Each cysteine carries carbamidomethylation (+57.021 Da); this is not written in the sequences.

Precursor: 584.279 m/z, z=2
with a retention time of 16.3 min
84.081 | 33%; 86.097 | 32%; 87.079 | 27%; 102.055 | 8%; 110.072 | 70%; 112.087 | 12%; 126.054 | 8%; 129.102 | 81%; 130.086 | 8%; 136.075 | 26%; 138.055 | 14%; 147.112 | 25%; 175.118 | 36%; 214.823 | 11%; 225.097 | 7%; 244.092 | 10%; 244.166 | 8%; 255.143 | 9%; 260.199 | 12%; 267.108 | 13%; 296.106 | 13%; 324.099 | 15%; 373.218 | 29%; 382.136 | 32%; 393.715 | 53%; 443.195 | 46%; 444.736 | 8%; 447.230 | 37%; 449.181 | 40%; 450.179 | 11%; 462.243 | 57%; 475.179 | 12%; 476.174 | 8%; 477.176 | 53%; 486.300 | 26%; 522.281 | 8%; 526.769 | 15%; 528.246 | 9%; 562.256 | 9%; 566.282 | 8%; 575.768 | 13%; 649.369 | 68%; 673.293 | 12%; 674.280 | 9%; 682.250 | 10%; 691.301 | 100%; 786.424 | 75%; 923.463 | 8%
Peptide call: DEHHYITPR, high
Chemical formula: C51H74N16O16; Intensity explained: 47%; Cleavages seen: 7 of 8; Stretches of unproven order: T7-P8
Matched peaks: 786.424: y6; 110.072: imm(H); 649.369: y5; 462.243: y7 2+; 393.715: y6 2+; 175.118: y1; 86.097: imm(L/I); 382.136: b3; 373.218: y3; 136.075: imm(Y); 486.300: y4; 526.769: y8 2+; 267.108: internal EH; 575.768: p-NH3 2+; 112.087: imm(R-NH3); 682.250: b5; 255.143: y2-NH3; 102.055: imm(E)

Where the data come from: Sample source (organism): Nasonia vitripennis. For digestion, trypsin was used. Source instrument: Q Exactive HF.